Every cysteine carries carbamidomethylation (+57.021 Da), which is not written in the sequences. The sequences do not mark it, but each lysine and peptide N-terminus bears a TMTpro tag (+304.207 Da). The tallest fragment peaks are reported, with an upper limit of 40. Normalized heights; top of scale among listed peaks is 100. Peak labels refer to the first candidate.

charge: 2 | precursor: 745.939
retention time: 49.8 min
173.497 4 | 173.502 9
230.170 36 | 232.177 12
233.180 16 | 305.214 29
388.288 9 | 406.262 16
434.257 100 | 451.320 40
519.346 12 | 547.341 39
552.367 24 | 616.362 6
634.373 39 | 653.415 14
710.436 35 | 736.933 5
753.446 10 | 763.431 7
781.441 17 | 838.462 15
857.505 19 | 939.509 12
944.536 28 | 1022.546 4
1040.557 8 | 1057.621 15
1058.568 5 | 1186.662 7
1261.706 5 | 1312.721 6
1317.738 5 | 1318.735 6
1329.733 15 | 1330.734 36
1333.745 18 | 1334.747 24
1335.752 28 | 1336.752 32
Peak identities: intact tag 305.214; a1 406.262; b1 434.257; y1 451.320; a2 519.346; b2 547.341; y2 552.367; b3-H2O 616.362; b3 634.373; y3 653.415; y4 710.436; prec-H2O++ 736.933; a4 753.446; b4-H2O 763.431; b4 781.441; b5 838.462; y5 857.505; b6 939.509; y6 944.536; b7-H2O 1022.546; b7 1040.557; y7 1057.621
Best hit: EISFGTTK - very strong
PTMs: only the fixed ones
Matched intensity: 65%
Backbone bonds with an ion: 7 of 7
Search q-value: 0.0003
Source protein: T-complex protein 1 subunit epsilon (Cct5, Q68FQ0)
Residues: 361-368
Taxon: Rattus norvegicus
Order not fixed by the main ion series: none

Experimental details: The biological source of the sample is Rattus norvegicus. The digesting enzyme was trypsin. Recorded with HCD fragmentation (instrument: Orbitrap Fusion).